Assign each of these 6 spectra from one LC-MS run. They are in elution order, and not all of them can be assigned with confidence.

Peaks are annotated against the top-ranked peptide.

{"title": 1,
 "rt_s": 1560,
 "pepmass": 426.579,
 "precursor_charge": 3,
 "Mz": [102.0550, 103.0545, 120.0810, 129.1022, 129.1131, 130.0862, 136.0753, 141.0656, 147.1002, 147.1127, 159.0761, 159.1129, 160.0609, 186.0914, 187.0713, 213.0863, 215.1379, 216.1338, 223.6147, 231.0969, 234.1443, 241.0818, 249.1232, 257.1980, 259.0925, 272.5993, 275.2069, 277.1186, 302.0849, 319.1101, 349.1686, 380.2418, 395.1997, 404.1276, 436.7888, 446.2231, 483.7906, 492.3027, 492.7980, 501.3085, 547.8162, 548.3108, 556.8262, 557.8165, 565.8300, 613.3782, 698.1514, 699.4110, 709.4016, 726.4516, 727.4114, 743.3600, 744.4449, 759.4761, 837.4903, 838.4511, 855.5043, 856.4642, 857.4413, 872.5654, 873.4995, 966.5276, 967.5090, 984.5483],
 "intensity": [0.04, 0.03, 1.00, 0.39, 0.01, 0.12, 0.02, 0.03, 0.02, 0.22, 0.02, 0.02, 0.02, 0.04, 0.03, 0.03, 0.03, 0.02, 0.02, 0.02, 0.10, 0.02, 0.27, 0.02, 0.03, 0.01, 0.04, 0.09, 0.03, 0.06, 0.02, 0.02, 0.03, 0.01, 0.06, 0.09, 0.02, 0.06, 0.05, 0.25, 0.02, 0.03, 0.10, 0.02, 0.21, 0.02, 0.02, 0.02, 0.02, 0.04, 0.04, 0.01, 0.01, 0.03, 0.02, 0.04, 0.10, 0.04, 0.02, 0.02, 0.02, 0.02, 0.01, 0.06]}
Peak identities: 147.11 is y1 +K | 275.21 is y2 +K | 759.48 is y6 | 380.24 is y6++ | 872.57 is y7 +L | 436.79 is y7++ | 501.31 is y8++ +E | 565.83 is y9++ +E | 277.12 is b2 +FE | 395.20 is b6++ | 129.10 is y1-H2O | 130.09 is y1-NH3 | 257.20 is y2-H2O | 492.30 is y8-H2O++ | 492.80 is y8-NH3++ | 556.83 is y9-H2O++ | 249.12 is a2 | 215.14 is TL internal | 231.10 is EE-CO internal | 241.08 is EE-H2O internal | 259.09 is EE internal | 102.06 is imm. E | 120.08 is imm. F | 129.11 is imm. R
Proposed sequence: FEELNRTLKK, 0.99

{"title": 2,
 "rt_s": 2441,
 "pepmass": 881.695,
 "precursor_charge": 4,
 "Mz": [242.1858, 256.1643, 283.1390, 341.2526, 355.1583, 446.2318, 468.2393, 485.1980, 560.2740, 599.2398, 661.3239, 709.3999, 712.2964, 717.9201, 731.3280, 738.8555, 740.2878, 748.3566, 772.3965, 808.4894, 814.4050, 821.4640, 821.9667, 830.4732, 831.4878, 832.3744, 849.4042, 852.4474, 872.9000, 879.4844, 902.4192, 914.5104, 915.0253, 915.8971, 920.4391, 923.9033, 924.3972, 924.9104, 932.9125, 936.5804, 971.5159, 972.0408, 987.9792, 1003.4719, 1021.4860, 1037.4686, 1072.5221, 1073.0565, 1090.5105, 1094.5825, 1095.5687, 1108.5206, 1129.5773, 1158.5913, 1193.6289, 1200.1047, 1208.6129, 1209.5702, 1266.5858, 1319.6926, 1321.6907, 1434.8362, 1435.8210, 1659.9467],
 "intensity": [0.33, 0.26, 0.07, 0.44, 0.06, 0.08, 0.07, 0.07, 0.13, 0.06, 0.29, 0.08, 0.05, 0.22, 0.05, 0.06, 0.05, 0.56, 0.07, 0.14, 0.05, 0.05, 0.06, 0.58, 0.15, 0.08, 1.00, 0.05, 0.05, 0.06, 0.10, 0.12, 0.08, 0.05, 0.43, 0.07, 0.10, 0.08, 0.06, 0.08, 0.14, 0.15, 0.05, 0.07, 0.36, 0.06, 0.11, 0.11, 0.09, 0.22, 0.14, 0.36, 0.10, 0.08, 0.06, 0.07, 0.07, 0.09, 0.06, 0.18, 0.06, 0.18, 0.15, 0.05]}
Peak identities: 446.23 is y4 | 560.27 is y5 +N | 661.32 is y6 +T | 748.36 is y7 +S | 849.40 is y8 +T | 920.44 is y9 +A | 1021.49 is y10 +T | 1108.52 is y11 +S | 1209.57 is y12 +T | 1266.59 is y13 +G | 932.91 is y19++ | 242.19 is b2 +IK | 341.25 is b3 +V | 808.49 is b7 | 936.58 is b8 +K | 1434.84 is b13 | 717.92 is b13++ | 1659.95 is b15 +PQ | 830.47 is b15++ | 914.51 is b17++ +PA | 1129.58 is b21++ | 772.40 is b22+++ +G | 1208.61 is b23++ +T | 731.33 is y7-NH3 | 832.37 is y8-NH3 | 902.42 is y9-H2O | 1003.47 is y10-H2O | 1090.51 is y11-H2O | 923.90 is y19-H2O++ | 924.40 is y19-NH3++ | 709.40 is b13-NH3++ | 821.46 is b15-H2O++ | 821.97 is b15-NH3++ | 1200.10 is b23-NH3++ | 283.14 is PAN internal | 355.16 is PEQ internal | 485.20 is PANSD internal | 599.24 is PANSDN internal
Proposed sequence: IKVPEQIKPSVSQPQPANSDNGTSTATSTNNNAK, 0.99

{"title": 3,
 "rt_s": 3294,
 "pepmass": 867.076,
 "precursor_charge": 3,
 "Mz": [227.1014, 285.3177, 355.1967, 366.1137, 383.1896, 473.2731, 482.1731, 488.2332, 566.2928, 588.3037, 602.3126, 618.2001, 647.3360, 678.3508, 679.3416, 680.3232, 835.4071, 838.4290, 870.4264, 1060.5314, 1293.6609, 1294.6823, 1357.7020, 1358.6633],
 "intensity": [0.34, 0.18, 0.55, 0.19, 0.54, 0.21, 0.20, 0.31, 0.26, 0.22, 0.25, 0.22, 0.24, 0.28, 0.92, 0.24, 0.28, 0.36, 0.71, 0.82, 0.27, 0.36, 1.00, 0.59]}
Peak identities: 678.35 is y6 | 1060.53 is y10 | 566.29 is y11++ +A | 1357.70 is y13 +PE | 679.34 is y13++ | 870.43 is y17++ | 647.34 is y13-CH4SO++ | 838.43 is y17-CH4SO++ | 227.10 is PE internal | 383.19 is PEGV internal
Proposed sequence: SDQEGTELPEGVPEAPGIDKAQM(+15.99)GK, 0.60

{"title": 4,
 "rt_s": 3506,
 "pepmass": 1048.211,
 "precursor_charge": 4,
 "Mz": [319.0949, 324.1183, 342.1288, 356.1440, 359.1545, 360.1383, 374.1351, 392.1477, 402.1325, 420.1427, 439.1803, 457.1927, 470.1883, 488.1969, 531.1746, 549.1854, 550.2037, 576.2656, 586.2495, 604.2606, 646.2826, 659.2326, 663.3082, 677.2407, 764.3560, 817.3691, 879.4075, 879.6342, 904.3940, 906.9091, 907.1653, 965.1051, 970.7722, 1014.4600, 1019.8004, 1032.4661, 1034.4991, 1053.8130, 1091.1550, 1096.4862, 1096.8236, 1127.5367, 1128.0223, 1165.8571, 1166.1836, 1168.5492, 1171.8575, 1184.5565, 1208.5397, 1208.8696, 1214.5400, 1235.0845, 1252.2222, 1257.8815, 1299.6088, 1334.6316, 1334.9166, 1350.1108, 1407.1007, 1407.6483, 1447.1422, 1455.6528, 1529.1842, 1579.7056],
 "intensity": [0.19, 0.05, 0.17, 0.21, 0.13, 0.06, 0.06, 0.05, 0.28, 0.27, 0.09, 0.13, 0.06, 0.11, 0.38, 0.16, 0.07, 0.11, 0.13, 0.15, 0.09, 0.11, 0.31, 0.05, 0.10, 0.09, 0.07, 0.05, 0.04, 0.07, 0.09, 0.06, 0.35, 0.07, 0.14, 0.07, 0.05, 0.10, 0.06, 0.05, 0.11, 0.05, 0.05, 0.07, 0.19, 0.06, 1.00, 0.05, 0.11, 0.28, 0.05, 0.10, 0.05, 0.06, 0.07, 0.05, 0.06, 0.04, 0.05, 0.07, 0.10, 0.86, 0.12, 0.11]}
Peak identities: 1579.71 is y13 | 1034.50 is y17++ | 1127.54 is y19++ +GE | 1184.56 is y20++ +N | 1235.08 is y21++ +T | 1299.61 is y22++ +E | 1350.11 is y23++ +T | 1455.65 is y25++ +PN | 970.77 is y25+++ | 1529.18 is y26++ +F | 1019.80 is y26+++ | 1096.49 is y28+++ +ET | 1171.86 is y30+++ +PE | 1214.54 is y31+++ +Q | 319.09 is b2 +(+42.01)-M(+15.99)E | 420.14 is b3 +T | 549.19 is b4 +E | 677.24 is b5 +Q | 1447.14 is y25-NH3++ | 356.14 is b3-CH4SO | 402.13 is b3-H2O | 531.17 is b4-H2O | 659.23 is b5-H2O | 392.15 is a3 | 342.13 is ETE-H2O internal | 359.15 is TEQ internal | 360.14 is ETE internal | 457.19 is PEET internal | 488.20 is ETEQ internal | 604.26 is PEETF internal | 1096.82 is y28+++ isotope
Proposed sequence: (+42.01)-M(+15.99)ETEQPEETFPNTETNGEFGKRPAEDMEEEQAFKR, 0.90

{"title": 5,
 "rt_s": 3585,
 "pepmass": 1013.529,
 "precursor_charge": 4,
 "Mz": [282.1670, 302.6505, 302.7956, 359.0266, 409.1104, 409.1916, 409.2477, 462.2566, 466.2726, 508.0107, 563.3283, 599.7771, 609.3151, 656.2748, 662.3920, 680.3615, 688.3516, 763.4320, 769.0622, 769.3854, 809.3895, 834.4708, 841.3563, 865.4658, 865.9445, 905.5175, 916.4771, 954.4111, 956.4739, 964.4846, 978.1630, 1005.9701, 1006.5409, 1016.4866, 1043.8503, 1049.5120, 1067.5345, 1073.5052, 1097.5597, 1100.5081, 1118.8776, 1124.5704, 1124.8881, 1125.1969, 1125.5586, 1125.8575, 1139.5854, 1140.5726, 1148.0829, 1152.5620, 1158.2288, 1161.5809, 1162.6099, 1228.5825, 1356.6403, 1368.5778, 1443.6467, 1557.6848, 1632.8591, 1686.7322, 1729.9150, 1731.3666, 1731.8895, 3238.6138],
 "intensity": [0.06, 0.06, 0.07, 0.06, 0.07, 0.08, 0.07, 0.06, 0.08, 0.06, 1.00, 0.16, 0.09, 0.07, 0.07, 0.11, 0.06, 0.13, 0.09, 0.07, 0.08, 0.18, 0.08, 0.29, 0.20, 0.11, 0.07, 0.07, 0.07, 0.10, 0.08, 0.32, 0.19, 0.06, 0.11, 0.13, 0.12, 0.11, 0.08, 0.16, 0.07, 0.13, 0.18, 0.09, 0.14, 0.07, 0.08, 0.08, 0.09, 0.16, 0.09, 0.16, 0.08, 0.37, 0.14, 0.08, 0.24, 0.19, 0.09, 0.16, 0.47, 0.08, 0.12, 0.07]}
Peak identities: 466.27 is y4 | 563.33 is y5 +P | 282.17 is y5++ | 662.39 is y6 +V | 763.43 is y7 +T | 834.47 is y8 +A | 905.52 is y9 +A | 1006.54 is y10 +T | 1632.86 is y16 | 1729.92 is y17 +P | 865.47 is y17++ | 599.78 is b11++ | 688.35 is b20+++ | 1067.53 is b21++ +A | 1161.58 is b23++ +ST | 978.16 is b29+++ | 1049.51 is b31+++ +LT | 1152.56 is b23-H2O++
Proposed sequence: QERENAARGADGKPPSLTLAASTPGPEETLTAATVPPPPR, 0.90

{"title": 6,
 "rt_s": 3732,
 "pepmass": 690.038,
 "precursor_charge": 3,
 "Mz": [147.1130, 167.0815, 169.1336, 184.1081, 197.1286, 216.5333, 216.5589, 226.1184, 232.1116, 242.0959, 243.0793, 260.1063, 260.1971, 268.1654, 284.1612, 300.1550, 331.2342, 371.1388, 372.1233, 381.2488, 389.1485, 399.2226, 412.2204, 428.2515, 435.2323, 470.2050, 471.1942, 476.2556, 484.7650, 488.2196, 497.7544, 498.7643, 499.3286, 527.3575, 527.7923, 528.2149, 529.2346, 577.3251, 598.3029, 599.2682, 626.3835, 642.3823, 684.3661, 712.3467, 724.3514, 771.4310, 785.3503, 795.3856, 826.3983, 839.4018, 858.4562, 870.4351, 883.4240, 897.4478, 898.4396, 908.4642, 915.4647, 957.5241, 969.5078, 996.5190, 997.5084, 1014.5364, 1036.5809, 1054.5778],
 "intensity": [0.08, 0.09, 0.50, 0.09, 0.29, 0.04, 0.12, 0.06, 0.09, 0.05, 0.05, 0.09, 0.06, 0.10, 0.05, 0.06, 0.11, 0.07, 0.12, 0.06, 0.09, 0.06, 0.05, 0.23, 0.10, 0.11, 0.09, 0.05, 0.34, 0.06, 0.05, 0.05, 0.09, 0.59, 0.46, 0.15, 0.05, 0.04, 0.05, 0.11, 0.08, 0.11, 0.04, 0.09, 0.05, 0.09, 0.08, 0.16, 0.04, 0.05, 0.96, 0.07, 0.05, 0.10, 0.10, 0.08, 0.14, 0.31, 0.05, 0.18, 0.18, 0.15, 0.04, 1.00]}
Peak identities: 147.11 is y1 +K | 260.20 is y2 +I | 331.23 is y3 +A | 527.36 is y5 +PV | 642.38 is y6 +D | 771.43 is y7 +E | 858.46 is y8 +S | 957.52 is y9 +V | 1054.58 is y10 +P | 527.79 is y10++ | 577.33 is y11++ +V | 260.11 is b2 +QM | 389.15 is b3 +E | 488.22 is b4 +V | 915.46 is b8 | 1014.54 is b9 +V | 242.10 is b2-H2O | 243.08 is b2-NH3 | 371.14 is b3-H2O | 372.12 is b3-NH3 | 470.21 is b4-H2O | 471.19 is b4-NH3 | 598.30 is b5-H2O | 785.35 is b7-NH3 | 897.45 is b8-H2O | 898.44 is b8-NH3 | 996.52 is b9-H2O | 997.51 is b9-NH3 | 498.76 is b9-H2O++ | 232.11 is a2 | 684.37 is p-NH3+++ | 169.13 is VP-CO internal | 197.13 is VP internal | 268.17 is PVA internal | 284.16 is PVS internal | 300.16 is EGL internal | 381.25 is PVAI internal | 399.22 is EGLV internal | 428.25 is KEGL internal
Proposed sequence: QMEVKEGLVPVSEDPVAIK, 0.99

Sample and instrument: The specimen is from Mus musculus. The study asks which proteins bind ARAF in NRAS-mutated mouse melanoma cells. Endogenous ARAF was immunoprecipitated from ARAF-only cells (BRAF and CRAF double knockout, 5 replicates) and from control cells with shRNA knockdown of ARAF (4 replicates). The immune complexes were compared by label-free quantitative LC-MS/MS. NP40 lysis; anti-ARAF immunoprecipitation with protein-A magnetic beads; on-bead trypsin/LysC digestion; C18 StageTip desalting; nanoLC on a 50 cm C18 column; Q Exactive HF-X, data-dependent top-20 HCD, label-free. Recorded for this sample: strain: NRAS-mutated mouse melanoma cells; material: cultured melanoma cells; medium: HAM F-12 with 10% fetal bovine serum; extract: anti-ARAF immunoprecipitation, on-bead tryptic digest. Digestion: trypsin. Acquired on Q Exactive HF-X with HCD.